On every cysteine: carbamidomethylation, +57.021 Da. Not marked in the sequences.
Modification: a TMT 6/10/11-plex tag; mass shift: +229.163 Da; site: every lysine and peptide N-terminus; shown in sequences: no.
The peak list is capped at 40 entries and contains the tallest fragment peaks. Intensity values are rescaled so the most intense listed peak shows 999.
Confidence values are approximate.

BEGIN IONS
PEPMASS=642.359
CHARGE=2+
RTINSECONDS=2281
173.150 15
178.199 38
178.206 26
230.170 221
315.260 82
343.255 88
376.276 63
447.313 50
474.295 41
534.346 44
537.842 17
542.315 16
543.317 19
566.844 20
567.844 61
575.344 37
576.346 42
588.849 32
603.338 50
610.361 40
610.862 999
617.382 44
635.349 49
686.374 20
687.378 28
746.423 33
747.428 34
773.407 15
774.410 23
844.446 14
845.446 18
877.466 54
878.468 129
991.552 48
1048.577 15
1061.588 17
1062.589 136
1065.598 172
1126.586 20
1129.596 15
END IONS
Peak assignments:
376.276 y1+
447.313 y2+
534.346 y3+
343.255 b1+
474.295 b2+
603.338 b3+
617.382 y4-CH4SO+
746.423 y5-CH4SO+
877.466 y6-CH4SO+
686.374 b4-CH4SO+
773.407 b5-CH4SO+
844.446 b6-CH4SO+
315.260 a1+
575.344 a3+
610.361 p-CH4SO++
230.170 cleaved tag
Peptide candidates:
1. IMEM[+15.9949]SAK: 99%
Modified residues: oxidation on M4; Matched intensity: 31%; Taxon: Mus musculus

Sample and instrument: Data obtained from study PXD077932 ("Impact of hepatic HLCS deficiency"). Species: Mus musculus. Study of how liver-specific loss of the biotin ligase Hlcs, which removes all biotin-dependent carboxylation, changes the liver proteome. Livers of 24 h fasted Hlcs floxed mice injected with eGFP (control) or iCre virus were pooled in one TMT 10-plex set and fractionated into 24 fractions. Recorded for this sample: run type: fraction series; material: liver; genotype: Hlcs floxed; time: 24 h fasted; tmt mix: eGFP-injected control and iCre-injected Hlcs liver knockout; fraction: 5. The enzyme used for digestion was trypsin. Measured on Orbitrap Fusion Lumos (HCD).